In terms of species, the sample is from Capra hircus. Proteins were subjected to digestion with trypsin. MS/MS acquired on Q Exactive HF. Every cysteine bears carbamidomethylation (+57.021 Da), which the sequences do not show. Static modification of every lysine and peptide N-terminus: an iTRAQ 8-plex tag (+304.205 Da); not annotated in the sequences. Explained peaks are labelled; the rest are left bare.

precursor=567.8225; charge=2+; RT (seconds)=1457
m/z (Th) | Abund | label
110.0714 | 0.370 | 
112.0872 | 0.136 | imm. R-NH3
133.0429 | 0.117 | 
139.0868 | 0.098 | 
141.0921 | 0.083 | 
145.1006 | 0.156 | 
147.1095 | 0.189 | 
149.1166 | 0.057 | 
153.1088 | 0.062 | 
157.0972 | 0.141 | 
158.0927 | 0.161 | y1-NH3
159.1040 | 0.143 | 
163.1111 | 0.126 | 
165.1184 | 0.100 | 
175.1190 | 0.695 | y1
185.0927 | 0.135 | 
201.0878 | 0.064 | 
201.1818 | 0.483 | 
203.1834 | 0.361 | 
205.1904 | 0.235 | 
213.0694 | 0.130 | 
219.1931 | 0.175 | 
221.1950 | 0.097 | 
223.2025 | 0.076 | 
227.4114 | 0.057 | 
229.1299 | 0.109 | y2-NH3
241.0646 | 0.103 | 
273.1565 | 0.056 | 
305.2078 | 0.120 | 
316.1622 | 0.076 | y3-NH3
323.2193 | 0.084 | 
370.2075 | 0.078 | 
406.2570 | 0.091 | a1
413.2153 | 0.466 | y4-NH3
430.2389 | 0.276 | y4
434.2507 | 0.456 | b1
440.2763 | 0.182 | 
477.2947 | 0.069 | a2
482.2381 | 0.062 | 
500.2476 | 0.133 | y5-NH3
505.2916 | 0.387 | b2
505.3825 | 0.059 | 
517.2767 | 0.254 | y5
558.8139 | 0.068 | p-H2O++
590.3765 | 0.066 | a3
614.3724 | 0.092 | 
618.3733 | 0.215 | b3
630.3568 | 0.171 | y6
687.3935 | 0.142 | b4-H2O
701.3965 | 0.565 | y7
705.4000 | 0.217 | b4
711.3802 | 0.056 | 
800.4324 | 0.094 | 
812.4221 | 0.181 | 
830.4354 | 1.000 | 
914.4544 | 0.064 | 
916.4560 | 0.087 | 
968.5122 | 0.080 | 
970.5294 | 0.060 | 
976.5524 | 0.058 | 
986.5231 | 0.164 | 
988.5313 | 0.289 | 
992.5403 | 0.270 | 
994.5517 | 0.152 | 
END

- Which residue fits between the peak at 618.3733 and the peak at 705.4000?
  A gap of 87.0267 fits serine (S), residue mass 87.0320.

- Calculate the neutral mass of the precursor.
  In daltons, 1133.630, from (m/z − 1.00728) × 2.

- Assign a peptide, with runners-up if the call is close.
  EALSPSAR
Estimated confidence: 98%
Next best: none

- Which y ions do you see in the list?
  y1, y4, y5, y6 and y7.

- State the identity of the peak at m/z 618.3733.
  Peak at m/z 618.3733, assigned b3: the first 3 residues (EAL), charge 1+.

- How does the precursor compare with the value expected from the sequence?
  Taking 567.8246 as the calculated m/z, the error equals -3.8 ppm.

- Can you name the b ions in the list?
  b1, b2, b3 and b4.